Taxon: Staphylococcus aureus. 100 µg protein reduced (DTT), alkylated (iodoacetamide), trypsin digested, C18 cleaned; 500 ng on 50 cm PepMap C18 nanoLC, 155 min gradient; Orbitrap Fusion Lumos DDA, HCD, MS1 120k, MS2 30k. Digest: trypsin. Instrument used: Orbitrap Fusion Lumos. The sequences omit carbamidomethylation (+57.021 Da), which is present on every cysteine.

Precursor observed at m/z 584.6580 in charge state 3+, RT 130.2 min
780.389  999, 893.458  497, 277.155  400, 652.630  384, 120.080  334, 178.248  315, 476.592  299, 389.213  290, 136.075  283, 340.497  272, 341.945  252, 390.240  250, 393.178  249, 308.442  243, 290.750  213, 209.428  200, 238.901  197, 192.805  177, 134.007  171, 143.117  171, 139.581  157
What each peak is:
136.075 → Imm-Y
277.155 → b2
389.213 → y3
390.240 → b3
780.389 → y6
893.458 → y7
Possible sequences:
#1 IYILEQVIDYLNQK | low, 45%
#2 LYILEQVIDYLNQK | low, 45%
Leucine and isoleucine cannot be told apart here.